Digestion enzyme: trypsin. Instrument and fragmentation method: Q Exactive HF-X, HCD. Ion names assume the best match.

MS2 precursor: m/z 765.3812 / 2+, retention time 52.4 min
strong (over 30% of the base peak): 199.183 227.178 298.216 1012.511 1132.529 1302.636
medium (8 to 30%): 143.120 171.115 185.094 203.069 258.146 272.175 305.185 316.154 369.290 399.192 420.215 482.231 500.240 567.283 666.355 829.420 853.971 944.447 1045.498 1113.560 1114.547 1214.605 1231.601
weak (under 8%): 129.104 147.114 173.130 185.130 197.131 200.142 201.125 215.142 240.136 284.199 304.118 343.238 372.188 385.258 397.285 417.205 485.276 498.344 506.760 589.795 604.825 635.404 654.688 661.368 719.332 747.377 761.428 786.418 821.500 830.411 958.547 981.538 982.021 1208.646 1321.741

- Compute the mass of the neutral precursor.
  In daltons, 1528.748, from (m/z − 1.00728) × 2.

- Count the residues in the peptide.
  13 residues long.

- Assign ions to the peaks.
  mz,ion
147.114,y(1) +K
786.418,y(6)
1012.511,y(8) +PE
506.760,y(8)^2
1113.560,y(9) +T
1214.605,y(10) +T
203.069,b(2) +SD
316.154,b(3) +L
417.205,b(4) +T
129.104,y(1)-18
399.192,b(4)-18
500.240,b(5)-18

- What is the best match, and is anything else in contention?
  1. SDLTTPESYELFK (confidence 99%)

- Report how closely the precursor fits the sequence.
  The calculated m/z equals 765.3721; accordingly, the error equals +11.9 ppm.

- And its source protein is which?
  UDP-N-acetylmuramyl-tripeptide synthetase (murE, A0ABS7V3T1, Leuconostoc gelidum), residues 151 to 163; it is shared, with other genes numbering 2.

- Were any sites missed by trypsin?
  There are none.